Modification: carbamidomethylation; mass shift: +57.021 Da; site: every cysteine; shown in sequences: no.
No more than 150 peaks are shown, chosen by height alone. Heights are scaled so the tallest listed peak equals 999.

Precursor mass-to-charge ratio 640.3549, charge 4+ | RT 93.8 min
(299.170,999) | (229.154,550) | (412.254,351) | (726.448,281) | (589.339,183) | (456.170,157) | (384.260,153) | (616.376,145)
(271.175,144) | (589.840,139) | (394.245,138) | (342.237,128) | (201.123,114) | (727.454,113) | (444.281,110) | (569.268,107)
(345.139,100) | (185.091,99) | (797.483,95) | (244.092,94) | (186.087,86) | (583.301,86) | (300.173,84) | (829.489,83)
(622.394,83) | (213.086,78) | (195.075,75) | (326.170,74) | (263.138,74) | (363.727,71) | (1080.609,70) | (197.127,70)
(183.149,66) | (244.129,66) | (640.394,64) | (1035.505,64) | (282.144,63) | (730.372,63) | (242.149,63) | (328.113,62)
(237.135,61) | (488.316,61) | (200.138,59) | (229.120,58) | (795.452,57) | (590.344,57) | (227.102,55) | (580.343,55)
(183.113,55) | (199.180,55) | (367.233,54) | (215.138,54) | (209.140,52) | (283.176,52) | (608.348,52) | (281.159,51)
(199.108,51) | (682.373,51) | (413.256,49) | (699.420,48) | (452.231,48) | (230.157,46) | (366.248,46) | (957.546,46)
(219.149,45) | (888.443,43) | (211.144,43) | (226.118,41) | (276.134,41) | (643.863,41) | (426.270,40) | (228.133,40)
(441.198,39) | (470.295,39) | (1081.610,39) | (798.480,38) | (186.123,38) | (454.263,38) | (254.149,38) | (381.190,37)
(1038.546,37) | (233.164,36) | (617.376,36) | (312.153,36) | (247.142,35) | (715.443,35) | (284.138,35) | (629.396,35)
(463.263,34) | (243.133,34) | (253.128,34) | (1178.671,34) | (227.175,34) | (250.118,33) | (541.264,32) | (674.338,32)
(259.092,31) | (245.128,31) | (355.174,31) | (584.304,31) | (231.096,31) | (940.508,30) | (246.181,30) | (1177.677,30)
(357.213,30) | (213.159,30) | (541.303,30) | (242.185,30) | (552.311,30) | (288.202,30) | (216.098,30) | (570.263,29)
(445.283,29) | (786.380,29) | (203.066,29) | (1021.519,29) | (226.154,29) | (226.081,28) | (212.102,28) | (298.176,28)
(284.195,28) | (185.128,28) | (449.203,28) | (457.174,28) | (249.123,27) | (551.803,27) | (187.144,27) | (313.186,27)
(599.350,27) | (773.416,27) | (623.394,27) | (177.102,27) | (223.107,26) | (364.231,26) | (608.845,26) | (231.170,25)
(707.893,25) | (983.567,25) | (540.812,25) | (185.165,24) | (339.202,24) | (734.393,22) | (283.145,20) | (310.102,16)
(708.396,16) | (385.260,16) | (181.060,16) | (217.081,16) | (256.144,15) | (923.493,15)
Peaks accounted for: 246.181 is y2 +VK | 444.281 is y4 +PT | 629.396 is y6 +GK | 726.448 is y7 +P | 363.727 is y7^2+ | 797.483 is y8 +A | 983.567 is y9 +W | 1080.609 is y10 +P | 540.812 is y10^2+ | 1177.677 is y11 +P | 589.339 is y11^2+ | 231.096 is b2 +ET | 229.154 is y2-17 | 426.270 is y4-18 | 213.086 is b2-18 | 328.113 is b3-18 | 456.170 is b4-18 | 1038.546 is b9-18 | 226.118 is internal APG | 283.176 is internal PGK | 298.176 is internal PTV | 326.170 is internal DPI | 345.139 is internal TDQ | 355.174 is internal PWA | 357.213 is internal IKD | 381.190 is internal PPW | 441.198 is internal DPID | 452.231 is internal PPWA | 454.263 is internal IKDP | 470.295 is internal LIKD | 580.343 is internal PGKPTV | 230.157 is y2-17 M+1 | 364.231 is y7^2+ M+1 | 445.283 is y4 M+1 | 457.174 is b4-18 M+1 | 589.840 is y11^2+ M+1 | 590.344 is y11^2+ M+2 | 727.454 is y7 M+1 | 798.480 is y8 M+1 | 1081.610 is y10 M+1 | 1178.671 is y11 M+1
Plausible peptides:
1) ETDQILIKDPIDPPWAPGKPTVK	highly likely
Mass error: +4.4 ppm | Explained intensity: 32% | Bond coverage: 9 of 22 | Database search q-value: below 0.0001 | Neutral mass: 2557.390 Da

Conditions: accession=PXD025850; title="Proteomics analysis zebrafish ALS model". The sample under study is from Danio rerio. Larvae lysed, TCA/acetone precipitation, urea, DTT reduction, iodoacetamide alkylation, trypsin digestion, C18 ZipTip cleanup; Easy-nLC II nanoLC on C18 column coupled to Q Exactive, data-dependent top17, 140 min gradient. Conditions of this sample: material: whole larvae; time: 6 days post fertilization. For digestion, trypsin was used. Mass spectrometer used: Q Exactive.